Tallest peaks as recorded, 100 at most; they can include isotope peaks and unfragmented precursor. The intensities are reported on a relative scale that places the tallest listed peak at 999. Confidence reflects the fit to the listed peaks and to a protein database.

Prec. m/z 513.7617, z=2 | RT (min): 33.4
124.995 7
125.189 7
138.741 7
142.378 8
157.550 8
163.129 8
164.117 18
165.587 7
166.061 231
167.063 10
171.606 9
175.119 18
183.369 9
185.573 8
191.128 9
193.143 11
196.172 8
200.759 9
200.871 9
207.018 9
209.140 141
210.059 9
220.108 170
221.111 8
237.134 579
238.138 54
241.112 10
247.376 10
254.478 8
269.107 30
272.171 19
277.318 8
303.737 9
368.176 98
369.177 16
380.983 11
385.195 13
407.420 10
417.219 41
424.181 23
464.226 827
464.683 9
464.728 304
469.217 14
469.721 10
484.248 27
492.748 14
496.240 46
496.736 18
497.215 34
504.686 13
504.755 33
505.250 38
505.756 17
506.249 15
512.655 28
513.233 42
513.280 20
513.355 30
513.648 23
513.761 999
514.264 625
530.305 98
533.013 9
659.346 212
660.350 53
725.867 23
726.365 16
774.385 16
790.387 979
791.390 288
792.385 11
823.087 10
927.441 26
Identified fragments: y(1)+ = 175.119, y(3)+ = 417.219, y(4)+ = 530.305, y(5)+ = 659.346, y(6)+ = 790.387, y(7)+ = 927.441, y(7)++ = 464.226, b(2)+ = 237.134, b(3)+ = 368.176, b(4)+ = 497.215, a(2)+ = 209.140, precursor-H2O++ = 504.755, precursor-NH3++ = 505.250, precursor++ = 513.761, internal HM-CO = 241.112, internal HM = 269.107, b(2)+ M+1 = 238.138, b(3)+ M+1 = 369.177, y(7)++ M+1 = 464.728, precursor-NH3++ M+1 = 505.756, precursor++ M+1 = 514.264, y(5)+ M+1 = 660.350, y(6)+ M+1 = 791.390
Call: VHMELNQR
Confidence in the match: 0.99
Modified residues: none; Molecular formula: C42H71N15O13S; Monoisotopic mass: 1025.5076 Da; Mass error: +1.2 ppm; Explained intensity: 84%; Order not shown by the fragments: N6-Q7

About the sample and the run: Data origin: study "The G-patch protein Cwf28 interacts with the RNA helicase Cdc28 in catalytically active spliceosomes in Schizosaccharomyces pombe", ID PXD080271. The biological material was derived from Schizosaccharomyces pombe. Conditions of this sample: strain: h- cwf28-TAP::KanMX4; genotype: Cwf28 C-terminally TAP-tagged; material: tandem affinity purification eluate from cells; treatment: bait: Cwf28-TAP; medium: YE + 5S, 32 °C; extract: tandem affinity purification, tryptic digest. Proteolytic enzyme: trypsin. The peptide ions were fragmented by HCD; the mass spectrometer was LTQ Orbitrap Elite.